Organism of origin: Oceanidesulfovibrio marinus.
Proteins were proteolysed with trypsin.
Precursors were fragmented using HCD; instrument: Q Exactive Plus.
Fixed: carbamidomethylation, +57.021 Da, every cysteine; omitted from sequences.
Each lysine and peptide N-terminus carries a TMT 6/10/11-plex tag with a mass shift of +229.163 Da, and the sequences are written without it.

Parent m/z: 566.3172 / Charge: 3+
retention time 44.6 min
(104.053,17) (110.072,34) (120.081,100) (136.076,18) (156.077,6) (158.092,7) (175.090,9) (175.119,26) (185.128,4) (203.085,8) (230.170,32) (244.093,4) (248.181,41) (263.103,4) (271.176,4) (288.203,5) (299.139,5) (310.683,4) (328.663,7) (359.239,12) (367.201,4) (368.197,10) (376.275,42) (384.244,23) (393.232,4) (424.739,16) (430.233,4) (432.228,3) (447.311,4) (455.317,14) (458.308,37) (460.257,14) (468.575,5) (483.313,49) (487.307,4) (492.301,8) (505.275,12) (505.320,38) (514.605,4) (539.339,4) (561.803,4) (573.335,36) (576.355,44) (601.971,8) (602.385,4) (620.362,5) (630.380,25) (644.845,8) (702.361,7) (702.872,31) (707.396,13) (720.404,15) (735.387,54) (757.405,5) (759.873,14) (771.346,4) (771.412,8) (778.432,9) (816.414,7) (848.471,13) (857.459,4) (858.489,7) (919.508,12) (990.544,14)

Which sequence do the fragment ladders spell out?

A precursor at m/z 566.3172 with charge 3+ means a neutral mass of 1695.930 Da.

From the C-terminus, the y series, with water plus one proton (19.018) as its origin:
y1 376.275: +357.257 = K(+229.16)
y2 505.320: +129.045 = E
y3 576.355: +71.035 = A
y4 707.396: +131.041 = M
y5 778.432: +71.036 = A
From: last y ion; to: whole peptide (MH+); difference: 918.51 = an unread stretch

b ladder, read from the N-terminal end, beginning with a proton (1.007):
b1 393.232: +392.225 = Y with the terminal +229.16
b2 492.301: +99.069 = V
b3 620.362: +128.061 = Q
b4 735.387: +115.025 = D
b5 848.471: +113.084 = L/I
b6 919.508: +71.037 = A
b7 990.544: +71.036 = A

This spectrum was matched to YVQDLAAMAEK, which has a computed mass of 1695.927 Da. Note that the steps do not separate L from I.

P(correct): 99%
Peak identities: 735.387 (b4), 576.355 (y3), 376.275 (y1), 505.320 (y2), 230.170 (whole tag), 136.076 (Y immonium), 104.053 (M immonium), 990.544 (b7), 707.396 (y4), 848.471 (b5), 919.508 (b6), 778.432 (y5), 492.301 (b2), 620.362 (b3), 487.307 (y2-H2O), 393.232 (b1)